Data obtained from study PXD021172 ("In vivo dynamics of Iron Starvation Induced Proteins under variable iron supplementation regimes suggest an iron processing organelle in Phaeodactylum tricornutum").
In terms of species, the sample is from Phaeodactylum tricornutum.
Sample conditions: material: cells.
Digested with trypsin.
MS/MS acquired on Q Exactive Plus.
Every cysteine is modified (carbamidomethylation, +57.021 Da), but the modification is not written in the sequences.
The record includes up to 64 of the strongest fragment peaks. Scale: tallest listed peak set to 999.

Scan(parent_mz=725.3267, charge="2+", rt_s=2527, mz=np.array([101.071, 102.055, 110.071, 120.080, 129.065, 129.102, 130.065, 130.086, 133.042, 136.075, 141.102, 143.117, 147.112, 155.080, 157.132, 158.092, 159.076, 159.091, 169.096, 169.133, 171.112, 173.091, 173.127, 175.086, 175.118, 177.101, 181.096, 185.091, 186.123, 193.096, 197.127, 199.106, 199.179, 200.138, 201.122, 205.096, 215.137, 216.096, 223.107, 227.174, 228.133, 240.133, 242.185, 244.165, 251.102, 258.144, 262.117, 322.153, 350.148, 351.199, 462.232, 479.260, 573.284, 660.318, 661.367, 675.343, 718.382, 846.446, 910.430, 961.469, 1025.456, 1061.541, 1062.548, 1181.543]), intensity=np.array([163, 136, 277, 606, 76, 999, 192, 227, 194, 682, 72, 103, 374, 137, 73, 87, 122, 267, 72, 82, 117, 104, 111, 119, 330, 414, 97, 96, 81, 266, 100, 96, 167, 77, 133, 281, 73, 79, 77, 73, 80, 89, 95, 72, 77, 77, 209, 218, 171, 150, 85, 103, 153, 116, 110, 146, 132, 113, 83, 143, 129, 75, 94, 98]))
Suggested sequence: GFGYDGQM[+15.9949]VQGFK (prob. 0.99)
Molecular formula: C65H92N16O20S
Bonds covered: 7 of 12
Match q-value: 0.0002
Protein: acetylornithine transaminase (PHATRDRAFT_50577, B7GEJ6)
Neutral mass: 1448.639 Da
Stretches of unproven order: G1-F2, G6-V9, G11-F12
Ions assigned: Q immonium 101.071, F immonium 120.080, y1-H2O 129.102, y1-NH3 130.086, Y immonium 136.075, y1 147.112, a2 177.101, b2 205.096, b3 262.117, y3 351.199, y4-NH3 462.232, y4 479.260, y6-CH4SO 661.367, y8-CH4SO 846.446, y8 910.430, y9-CH4SO 961.469, y9 1025.456, y11-CH4SO 1181.543